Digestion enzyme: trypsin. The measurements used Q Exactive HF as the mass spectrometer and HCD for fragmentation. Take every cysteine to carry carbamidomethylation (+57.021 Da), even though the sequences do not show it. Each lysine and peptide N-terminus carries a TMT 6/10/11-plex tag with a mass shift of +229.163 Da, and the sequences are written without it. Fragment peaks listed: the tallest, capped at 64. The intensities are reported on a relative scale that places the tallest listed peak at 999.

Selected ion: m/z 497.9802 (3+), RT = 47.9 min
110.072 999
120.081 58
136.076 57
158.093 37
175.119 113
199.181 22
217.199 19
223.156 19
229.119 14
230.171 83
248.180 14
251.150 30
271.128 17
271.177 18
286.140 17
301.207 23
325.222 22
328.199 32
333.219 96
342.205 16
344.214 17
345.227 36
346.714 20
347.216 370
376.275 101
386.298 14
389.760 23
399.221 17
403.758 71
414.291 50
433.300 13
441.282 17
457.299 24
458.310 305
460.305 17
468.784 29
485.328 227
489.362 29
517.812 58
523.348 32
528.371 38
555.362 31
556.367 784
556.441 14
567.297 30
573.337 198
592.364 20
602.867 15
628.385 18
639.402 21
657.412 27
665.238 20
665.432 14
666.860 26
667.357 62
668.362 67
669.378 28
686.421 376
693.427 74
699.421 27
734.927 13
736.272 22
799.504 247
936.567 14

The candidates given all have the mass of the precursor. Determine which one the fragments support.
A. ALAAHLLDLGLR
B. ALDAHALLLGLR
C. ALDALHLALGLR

Option A. Number of matched b and y ions: 18 for A, 7 for B and 7 for C.

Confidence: 99%
Ions assigned:
175.119 → y1
345.227 → y3
458.310 → y4
573.337 → y5
686.421 → y6
799.504 → y7
936.567 → y8
468.784 → y8 2+
301.207 → b1
414.291 → b2
485.328 → b3
556.367 → b4
693.427 → b5
347.216 → b5 2+
403.758 → b6 2+
460.305 → b7 2+
517.812 → b8 2+
602.867 → b10 2+
158.093 → y1-NH3
271.177 → y2-NH3
328.199 → y3-NH3
441.282 → y4-NH3
386.298 → a2
528.371 → a4
665.432 → a5
223.156 → HL-CO internal
229.119 → LD internal
251.150 → HL internal
286.140 → DLG internal
342.205 → LLD internal
399.221 → LDLG internal
110.072 → imm H
230.171 → whole tag